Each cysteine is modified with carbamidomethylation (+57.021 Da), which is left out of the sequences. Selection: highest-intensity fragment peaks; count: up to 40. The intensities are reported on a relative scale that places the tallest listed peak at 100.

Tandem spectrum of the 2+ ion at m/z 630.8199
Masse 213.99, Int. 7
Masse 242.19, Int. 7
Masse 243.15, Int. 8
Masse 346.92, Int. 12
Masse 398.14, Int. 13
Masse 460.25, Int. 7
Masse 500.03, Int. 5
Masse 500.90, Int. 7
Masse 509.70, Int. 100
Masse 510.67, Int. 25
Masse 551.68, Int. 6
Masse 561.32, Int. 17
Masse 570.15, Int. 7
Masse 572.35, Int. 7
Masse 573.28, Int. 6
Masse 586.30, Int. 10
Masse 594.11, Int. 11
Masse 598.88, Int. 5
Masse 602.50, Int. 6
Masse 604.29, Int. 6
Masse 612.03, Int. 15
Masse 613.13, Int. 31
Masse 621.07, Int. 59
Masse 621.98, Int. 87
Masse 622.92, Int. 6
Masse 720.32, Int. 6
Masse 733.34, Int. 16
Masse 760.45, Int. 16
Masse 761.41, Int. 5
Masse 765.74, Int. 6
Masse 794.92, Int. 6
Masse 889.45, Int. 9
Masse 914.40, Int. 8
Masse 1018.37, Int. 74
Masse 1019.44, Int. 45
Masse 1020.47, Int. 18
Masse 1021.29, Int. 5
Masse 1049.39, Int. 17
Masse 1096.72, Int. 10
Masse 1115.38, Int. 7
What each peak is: 460.25 y4, 561.32 y5 +T, 760.45 y7 +AQ, 889.45 y8 +E, 1018.37 y9 +E, 509.70 y9^2+, 243.15 b2 +LE, 572.35 b5 +EEA, 914.40 b8 +QTI, 500.90 y9-18^2+, 621.98 precursor-18^2+, 761.41 y7 isotope, 1019.44 y9 isotope
Interpretation: LEEEAQTIAEK (99%)
Formula: C53H89N13O22
Error: +0.6 ppm
Species: Ceratopteris richardii
Precursor neutral mass: 1259.625 Da

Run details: Sample species: Ceratopteris richardii. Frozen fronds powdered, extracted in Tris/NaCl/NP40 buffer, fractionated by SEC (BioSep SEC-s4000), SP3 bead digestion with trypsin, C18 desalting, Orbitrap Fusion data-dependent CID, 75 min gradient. Experimental condition: run type: fraction series; material: frond extract; extract: native extract, size exclusion chromatography. The digesting enzyme was trypsin. Instrument of acquisition: Orbitrap Fusion. Fragments were measured at unit resolution, so match them within 0.5 m/z.